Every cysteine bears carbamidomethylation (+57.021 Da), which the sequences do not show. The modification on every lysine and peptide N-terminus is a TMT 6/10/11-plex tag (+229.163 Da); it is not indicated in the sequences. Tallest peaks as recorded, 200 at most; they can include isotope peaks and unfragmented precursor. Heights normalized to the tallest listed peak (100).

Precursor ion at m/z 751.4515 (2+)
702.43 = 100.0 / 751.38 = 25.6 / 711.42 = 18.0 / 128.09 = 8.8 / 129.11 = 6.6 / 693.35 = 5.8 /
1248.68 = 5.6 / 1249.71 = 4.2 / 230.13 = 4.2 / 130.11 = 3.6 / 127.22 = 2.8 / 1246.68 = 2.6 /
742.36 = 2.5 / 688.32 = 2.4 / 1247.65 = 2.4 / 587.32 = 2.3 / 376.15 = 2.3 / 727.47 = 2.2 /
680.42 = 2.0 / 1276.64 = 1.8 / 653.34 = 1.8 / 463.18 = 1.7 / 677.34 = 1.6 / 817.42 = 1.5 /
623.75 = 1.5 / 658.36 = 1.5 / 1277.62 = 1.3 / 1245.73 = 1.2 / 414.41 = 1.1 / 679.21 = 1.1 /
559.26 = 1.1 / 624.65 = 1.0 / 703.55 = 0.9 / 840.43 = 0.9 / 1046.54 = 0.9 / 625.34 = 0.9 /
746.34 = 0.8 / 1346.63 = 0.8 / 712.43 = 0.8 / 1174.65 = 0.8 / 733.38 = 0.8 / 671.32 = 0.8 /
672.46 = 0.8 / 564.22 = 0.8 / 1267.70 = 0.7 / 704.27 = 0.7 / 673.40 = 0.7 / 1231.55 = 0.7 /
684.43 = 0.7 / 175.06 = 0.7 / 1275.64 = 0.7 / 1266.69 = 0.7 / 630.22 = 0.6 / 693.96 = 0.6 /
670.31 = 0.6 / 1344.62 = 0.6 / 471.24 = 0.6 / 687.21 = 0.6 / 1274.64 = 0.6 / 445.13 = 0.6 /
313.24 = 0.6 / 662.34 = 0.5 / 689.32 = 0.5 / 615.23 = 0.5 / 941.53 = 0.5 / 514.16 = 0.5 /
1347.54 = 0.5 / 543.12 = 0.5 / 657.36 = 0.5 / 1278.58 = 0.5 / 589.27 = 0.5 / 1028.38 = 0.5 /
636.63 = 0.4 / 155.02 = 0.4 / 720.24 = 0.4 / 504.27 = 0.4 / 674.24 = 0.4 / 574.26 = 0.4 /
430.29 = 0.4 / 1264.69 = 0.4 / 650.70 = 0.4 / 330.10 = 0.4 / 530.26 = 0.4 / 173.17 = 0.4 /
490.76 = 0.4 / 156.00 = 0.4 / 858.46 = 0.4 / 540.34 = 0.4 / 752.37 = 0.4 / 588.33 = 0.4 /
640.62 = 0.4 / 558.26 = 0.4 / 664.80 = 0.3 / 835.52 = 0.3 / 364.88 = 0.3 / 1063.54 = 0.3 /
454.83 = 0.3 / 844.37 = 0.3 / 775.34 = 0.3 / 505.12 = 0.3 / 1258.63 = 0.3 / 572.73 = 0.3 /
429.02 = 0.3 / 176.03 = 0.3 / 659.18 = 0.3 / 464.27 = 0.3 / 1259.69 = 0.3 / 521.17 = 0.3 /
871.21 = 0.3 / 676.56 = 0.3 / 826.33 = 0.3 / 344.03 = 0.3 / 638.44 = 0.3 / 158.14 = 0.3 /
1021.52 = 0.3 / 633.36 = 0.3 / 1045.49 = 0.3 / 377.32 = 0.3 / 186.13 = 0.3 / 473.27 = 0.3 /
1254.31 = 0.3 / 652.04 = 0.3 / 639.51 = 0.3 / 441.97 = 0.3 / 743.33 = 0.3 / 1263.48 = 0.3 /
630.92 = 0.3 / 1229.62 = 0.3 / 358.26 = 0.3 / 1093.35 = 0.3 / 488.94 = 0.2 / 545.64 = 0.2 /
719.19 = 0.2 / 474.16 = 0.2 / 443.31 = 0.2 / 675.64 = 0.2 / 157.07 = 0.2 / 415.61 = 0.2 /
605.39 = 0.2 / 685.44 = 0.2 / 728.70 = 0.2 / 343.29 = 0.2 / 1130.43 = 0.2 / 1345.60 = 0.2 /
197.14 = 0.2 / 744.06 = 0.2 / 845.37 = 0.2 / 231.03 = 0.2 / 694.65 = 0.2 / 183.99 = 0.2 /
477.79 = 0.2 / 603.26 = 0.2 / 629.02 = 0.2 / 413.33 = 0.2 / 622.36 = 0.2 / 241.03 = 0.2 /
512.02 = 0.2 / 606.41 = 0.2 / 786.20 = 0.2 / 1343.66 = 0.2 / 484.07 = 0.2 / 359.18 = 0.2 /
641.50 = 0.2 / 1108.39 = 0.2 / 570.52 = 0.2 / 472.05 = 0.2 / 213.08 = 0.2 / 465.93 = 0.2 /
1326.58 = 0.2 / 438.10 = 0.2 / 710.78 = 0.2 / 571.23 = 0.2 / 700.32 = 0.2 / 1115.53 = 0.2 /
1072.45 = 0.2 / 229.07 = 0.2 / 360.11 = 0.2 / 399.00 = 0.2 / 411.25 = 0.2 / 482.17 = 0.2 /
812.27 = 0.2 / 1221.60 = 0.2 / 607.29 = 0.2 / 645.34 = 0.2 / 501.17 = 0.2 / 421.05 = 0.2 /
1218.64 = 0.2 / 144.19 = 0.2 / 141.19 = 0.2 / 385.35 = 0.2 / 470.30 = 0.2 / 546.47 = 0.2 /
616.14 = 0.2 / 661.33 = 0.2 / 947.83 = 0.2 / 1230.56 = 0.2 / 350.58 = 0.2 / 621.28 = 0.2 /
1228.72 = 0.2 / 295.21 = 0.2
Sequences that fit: {"KAS[Phospho]ITSK": "possible, 60%", "KAS[Phospho]LTSK": "unlikely, 35%"}
Peak assignments (first sequence):
mz,ion
376.15,y1
377.32,y1 13C
587.32,b1
588.33,b1 13C
702.43,parent-H3PO4(2+)
727.47,b3-H3PO4
742.36,parent-H2O(2+)

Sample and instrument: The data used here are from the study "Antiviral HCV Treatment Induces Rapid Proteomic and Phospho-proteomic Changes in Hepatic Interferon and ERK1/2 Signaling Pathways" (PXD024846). Species: Homo sapiens. Recorded for this sample: material: liver biopsy; clinical group: chronic hepatitis C virus infection; treatment: before and after direct-acting antiviral therapy mixed in TMT plex. Acquired on Orbitrap Fusion. Low-resolution MS/MS; allow 0.5 m/z on fragment masses.